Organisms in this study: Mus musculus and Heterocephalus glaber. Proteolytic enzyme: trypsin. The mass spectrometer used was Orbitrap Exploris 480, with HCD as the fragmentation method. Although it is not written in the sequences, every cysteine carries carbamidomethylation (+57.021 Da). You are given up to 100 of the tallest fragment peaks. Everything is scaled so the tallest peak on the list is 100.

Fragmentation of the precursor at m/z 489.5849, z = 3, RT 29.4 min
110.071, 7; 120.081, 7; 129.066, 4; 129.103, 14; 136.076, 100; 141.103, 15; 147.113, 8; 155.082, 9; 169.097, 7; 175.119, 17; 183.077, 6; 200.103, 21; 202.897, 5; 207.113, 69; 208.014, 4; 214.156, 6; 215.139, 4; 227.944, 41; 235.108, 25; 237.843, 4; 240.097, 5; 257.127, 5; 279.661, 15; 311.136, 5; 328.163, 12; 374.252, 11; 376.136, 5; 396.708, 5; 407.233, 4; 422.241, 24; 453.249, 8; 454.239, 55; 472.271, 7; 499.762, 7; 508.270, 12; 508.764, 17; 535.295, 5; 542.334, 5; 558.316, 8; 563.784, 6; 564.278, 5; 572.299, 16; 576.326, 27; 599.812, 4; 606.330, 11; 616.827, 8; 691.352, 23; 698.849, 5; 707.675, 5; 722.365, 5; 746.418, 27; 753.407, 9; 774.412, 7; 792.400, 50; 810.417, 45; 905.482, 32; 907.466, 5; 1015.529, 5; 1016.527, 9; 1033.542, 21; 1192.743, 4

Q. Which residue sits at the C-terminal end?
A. Residue: arginine (R).

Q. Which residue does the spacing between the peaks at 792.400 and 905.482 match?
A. The peaks are 113.082 apart, matching leucine or isoleucine (L/I) with residue mass 113.084.

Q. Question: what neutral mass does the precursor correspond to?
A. First m/z − 1.00728, then × 3: 1465.733 Da.

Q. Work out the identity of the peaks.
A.
175.119: y1
374.252: y3
576.326: y4
691.352: y5
792.400: y6
396.708: y6^2
905.482: y7
453.249: y7^2
1033.542: y8
616.827: y10^2
235.108: b2
558.316: y4-H2O
1015.529: y8-H2O
1016.527: y8-NH3
508.270: y8-H2O^2
508.764: y8-NH3^2
572.299: y9-H2O^2
207.113: a2
200.103: int AQ
215.139: int LT
257.127: int QQ
328.163: int AQQ
136.076: imm. Y

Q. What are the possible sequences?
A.
  AYAQQLTDW(ox)AKR | 0.90

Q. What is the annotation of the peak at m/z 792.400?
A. At m/z 792.400 the ion is y6, which denotes the last 6 residues (TDWAKR), charge 1+.

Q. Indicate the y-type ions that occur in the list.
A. y1, y3, y4, y5, y6, y7, y8 and y10.

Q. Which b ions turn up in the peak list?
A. b2.

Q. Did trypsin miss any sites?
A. 1 altogether: after K11.